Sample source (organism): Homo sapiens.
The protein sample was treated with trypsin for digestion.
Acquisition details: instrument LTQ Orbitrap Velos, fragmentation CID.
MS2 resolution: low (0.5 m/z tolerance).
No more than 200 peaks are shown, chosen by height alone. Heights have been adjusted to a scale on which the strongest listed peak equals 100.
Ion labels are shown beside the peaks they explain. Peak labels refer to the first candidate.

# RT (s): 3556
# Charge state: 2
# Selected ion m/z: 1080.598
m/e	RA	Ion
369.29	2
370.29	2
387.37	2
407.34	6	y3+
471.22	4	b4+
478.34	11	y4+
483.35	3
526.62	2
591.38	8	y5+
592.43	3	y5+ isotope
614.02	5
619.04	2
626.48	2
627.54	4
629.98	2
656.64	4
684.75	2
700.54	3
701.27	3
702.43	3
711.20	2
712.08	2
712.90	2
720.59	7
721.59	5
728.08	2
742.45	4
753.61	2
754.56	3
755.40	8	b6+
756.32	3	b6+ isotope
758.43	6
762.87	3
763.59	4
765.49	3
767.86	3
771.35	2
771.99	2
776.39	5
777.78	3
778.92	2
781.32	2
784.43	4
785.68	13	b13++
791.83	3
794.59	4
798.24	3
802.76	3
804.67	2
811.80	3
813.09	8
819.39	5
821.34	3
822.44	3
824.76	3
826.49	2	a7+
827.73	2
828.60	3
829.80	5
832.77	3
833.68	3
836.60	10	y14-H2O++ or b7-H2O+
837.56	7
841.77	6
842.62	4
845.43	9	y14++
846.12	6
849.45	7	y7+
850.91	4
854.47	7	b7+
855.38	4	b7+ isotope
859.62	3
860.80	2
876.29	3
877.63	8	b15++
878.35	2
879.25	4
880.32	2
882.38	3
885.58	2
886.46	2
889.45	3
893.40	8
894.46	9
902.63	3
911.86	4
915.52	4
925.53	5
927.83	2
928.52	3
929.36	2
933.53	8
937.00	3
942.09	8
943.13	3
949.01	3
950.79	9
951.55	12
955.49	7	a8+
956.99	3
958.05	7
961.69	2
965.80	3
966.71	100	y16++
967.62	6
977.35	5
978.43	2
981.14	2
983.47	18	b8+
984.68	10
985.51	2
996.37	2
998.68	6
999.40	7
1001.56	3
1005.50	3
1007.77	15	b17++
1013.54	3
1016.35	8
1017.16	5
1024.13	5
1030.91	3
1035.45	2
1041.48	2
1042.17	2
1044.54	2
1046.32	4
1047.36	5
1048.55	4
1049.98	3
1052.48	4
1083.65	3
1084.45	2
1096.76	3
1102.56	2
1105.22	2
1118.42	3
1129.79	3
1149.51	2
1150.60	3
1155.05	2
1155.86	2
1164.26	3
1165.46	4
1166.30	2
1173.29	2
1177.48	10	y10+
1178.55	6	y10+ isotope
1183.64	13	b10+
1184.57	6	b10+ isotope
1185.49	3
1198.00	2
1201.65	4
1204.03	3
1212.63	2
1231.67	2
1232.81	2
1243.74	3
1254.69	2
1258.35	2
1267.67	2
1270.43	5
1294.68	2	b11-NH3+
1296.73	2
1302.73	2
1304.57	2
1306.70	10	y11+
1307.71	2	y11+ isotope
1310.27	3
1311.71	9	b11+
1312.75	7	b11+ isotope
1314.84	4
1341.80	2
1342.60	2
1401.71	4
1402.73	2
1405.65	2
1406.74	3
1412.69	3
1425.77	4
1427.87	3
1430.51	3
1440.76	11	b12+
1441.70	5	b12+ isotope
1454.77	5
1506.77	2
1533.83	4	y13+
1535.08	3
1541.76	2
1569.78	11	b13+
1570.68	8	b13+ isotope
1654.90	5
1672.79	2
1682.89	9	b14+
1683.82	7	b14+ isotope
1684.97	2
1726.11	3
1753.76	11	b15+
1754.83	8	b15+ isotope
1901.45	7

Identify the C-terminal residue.
Lysine, written K.

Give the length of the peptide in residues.
Its length is 18 residues.

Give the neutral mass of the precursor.
With 1.00728 as the proton mass, (m/z − 1.00728) × 2 = 2159.181 Da.

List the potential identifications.
- LDLERKVESLQEEIAFLK	confident

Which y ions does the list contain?
y3, y4, y5, y7, y10, y11, y13, y14 and y16.